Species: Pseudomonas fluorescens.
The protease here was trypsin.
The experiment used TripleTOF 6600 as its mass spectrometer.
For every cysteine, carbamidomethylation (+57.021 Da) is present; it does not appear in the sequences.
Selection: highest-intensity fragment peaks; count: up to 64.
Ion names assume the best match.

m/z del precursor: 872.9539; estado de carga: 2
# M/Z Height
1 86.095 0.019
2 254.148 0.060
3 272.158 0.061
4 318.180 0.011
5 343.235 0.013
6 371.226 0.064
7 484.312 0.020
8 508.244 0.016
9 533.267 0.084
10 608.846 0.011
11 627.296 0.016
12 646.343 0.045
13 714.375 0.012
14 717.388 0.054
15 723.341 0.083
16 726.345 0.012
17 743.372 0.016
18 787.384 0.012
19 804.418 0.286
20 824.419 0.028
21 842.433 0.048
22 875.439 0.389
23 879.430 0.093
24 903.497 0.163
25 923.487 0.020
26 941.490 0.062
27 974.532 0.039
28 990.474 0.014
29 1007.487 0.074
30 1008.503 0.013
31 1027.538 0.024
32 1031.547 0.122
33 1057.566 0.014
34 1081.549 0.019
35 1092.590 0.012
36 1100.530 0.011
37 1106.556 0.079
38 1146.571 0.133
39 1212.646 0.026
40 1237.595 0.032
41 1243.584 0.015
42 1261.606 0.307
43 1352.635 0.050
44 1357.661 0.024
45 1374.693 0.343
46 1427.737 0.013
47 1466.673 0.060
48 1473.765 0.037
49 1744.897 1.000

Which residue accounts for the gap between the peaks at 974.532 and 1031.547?
The gap equals 57.015 and corresponds to glycine (G), which has a residue mass of 57.021.

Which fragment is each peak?
86.095 Imm-L/I | 254.148 b3-H2O | 272.158 b3 | 318.180 y3 | 343.235 a4 | 371.226 b4 | 484.312 b5 | 533.267 y5 | 646.343 y6 | 714.375 b7 | 717.388 y7 | 787.384 y8-NH3 | 804.418 y8 | 824.419 b9-H2O | 842.433 b9 | 903.497 y9 | 923.487 b10-H2O | 941.490 b10 | 974.532 y10 | 1031.547 y11 | 1081.549 b12-H2O | 1146.571 y12 | 1212.646 b13 | 1243.584 y13-H2O | 1261.606 y13 | 1357.661 y14-NH3 | 1374.693 y14 | 1427.737 b15 | 1473.765 y15 | 1744.897 precursor

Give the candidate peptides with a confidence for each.
GTLVLDDGAVSALSQGNK
Chance of being right: 99%
Other contenders: none in contention

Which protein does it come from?
Glutamate 5-kinase (proB, Q3K6L0), residues 281 to 298.

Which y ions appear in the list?
y3, y5, y6, y7, y8, y9, y10, y11, y12, y13, y14 and y15.

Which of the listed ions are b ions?
b3, b4, b5, b7, b9, b10, b13 and b15.

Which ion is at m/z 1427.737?
At m/z 1427.737: b15, corresponding to the first 15 residues (GTLVLDDGAVSALSQ), charge 1+.